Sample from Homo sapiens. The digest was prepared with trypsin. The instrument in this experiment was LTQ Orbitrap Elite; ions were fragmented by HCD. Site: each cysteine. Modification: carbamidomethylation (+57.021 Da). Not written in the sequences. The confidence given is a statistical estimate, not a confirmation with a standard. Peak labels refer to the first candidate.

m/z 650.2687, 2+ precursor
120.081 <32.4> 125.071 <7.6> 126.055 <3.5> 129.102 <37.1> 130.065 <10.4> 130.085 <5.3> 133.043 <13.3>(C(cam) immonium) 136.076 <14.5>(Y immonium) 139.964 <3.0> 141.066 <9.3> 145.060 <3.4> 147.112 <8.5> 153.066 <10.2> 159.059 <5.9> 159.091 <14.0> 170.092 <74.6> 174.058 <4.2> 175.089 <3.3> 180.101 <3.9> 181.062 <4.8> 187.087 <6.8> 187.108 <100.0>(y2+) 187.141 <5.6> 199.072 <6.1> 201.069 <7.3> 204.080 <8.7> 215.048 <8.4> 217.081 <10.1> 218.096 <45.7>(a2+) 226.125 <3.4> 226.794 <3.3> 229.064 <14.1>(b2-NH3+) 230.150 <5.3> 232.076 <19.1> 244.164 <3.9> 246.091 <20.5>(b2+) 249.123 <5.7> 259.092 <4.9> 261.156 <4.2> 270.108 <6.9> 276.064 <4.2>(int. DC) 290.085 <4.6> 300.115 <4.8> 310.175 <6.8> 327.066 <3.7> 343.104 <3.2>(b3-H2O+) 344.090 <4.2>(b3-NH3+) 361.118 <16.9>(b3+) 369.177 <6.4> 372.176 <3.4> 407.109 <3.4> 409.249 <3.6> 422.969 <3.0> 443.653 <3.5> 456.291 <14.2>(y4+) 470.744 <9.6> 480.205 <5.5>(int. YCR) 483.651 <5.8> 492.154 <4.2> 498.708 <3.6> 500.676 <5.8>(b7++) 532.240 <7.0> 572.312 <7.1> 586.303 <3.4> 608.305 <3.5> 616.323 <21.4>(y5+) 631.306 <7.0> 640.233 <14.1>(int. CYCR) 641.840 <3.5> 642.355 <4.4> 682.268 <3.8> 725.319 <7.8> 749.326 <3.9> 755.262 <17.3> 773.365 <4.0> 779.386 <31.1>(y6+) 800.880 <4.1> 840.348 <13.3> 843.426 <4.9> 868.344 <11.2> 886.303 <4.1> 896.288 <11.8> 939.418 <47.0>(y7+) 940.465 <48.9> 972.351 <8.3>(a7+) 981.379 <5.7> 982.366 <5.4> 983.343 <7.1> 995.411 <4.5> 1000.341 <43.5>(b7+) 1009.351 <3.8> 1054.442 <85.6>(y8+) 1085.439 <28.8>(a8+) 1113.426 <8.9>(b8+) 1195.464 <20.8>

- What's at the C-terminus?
  Alanine, symbol A.

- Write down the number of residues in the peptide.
  10 residues long.

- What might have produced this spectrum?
  NMDCYCRIPA, 99%